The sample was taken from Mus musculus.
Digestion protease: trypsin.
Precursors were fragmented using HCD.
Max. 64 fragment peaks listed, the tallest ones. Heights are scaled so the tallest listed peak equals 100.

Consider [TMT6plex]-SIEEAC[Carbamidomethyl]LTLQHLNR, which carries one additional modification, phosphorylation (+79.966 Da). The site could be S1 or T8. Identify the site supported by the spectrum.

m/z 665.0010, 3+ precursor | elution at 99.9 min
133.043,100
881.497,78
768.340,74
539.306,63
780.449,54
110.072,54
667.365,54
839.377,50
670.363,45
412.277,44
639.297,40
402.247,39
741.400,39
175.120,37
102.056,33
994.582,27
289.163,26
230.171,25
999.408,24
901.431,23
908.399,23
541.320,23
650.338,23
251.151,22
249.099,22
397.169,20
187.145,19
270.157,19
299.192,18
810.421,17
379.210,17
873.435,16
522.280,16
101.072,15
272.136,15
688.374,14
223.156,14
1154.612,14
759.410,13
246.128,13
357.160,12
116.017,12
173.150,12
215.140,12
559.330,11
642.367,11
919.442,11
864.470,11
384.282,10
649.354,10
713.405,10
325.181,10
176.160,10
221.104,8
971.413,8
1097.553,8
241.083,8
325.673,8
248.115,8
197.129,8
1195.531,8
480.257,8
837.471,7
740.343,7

The modification resides on S1; written in full, [TMT6plex]-S[Phospho]IEEAC[Carbamidomethyl]LTLQHLNR. The signal assigned to b4 at 768.340, b5 at 839.377 and y7 at 881.497 is compatible with S1 and not with T8.

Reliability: confident
Peak identities:
175.12 → y1
289.16 → y2
402.25 → y3
539.31 → y4
270.16 → y4 2+
667.37 → y5
780.45 → y6
881.50 → y7
994.58 → y8
1154.61 → y9
397.17 → b1
639.30 → b3
768.34 → b4
839.38 → b5
999.41 → b6
272.14 → y2-NH3
522.28 → y4-NH3
650.34 → y5-NH3
325.67 → y5-NH3 2+
864.47 → y7-NH3
412.28 → b2-H3PO4
541.32 → b3-H3PO4
670.36 → b4-H3PO4
741.40 → b5-H3PO4
901.43 → b6-H3PO4
1195.53 → b8-H2O
740.34 → a4
971.41 → a6
187.15 → internal LT-CO
197.13 → internal LT-H2O
215.14 → internal LT
223.16 → internal HL-CO
251.15 → internal HL
379.21 → internal LQH
480.26 → internal TLQH
101.07 → imm(Q)
102.06 → imm(E)
110.07 → imm(H)
133.04 → imm(C(cam))
230.17 → tag ion